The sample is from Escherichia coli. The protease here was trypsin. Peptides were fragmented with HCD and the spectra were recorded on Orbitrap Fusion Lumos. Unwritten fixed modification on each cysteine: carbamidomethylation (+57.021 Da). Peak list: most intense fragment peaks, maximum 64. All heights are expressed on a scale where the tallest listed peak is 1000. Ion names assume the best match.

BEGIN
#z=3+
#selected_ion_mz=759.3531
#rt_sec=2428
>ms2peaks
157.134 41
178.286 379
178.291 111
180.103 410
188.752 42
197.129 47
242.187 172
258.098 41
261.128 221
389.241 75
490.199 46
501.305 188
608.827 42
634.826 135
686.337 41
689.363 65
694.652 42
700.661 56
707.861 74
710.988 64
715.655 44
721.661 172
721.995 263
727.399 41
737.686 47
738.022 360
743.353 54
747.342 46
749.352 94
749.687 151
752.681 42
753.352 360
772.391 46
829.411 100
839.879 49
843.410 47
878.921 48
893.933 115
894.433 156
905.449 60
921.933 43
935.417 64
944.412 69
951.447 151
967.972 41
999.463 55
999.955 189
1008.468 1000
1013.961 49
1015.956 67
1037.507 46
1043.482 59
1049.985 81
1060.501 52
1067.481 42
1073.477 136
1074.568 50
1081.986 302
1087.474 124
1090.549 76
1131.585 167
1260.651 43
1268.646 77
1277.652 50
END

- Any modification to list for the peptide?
  Yes, record oxidation on M2.

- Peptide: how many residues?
  Residue count: 19.

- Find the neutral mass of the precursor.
  The value is 2275.037 Da, the product of (m/z − 1.00728) and 3.

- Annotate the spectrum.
  389.241 y3 +LEK
689.363 y5 +HY
1074.568 y9
1131.585 y10 +G
1268.646 y11 +H
634.826 y11++
772.391 y13++ +FQ
829.411 y14++ +N
893.933 y15++ +E
951.447 y16++ +D
1008.468 y17++ +N
1081.986 y18++ +M[Oxidation]
721.661 y18+++
261.128 b2 +IM[Oxidation]
490.199 b4 +ND
944.412 b16++
999.463 y17-H2O++
999.955 y17-NH3++
1049.985 y18-CH4SO++
1073.477 y18-NH3++
197.129 b2-CH4SO
738.022 precursor-CH4SO+++
753.352 precursor-H2O+++
721.995 y18+++ isotope
894.433 y15++ isotope

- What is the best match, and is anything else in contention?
  1) IM[Oxidation]NDENFQHGGTNIHYLEK: confident